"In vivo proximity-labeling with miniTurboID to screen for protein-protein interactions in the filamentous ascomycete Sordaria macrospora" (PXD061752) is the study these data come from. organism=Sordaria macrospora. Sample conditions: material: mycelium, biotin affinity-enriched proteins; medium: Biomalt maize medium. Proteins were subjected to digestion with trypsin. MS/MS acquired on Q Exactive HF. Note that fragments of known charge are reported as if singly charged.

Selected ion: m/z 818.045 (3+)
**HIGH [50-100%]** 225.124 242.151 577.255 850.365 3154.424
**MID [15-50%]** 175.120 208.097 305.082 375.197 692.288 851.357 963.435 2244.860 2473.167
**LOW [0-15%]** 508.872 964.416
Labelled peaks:
175.120	y1+
375.197	y3+
577.255	y5+
692.288	y6+
850.365	y8+
963.435	y9+
242.151	b2+
225.124	b2-NH3+
ID: IQEDIDNHPDAQLISADSDAER
Confidence: 90%
Mods: none
Calculated monoisotopic mass: 2451.1150 Da
Share of listed intensity explained: 70%
Backbone bonds with an ion: 7 of 21
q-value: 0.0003
Source protein: Actin cytoskeleton-regulatory complex protein PAN1 (SMACR_05347, A0A8S8ZSI4)
Species: Sordaria macrospora
Neutral mass: 2451.113 Da
Stretches of unproven order: I1-Q2, E3-L13, S15-A16, S18-D19, A20-E21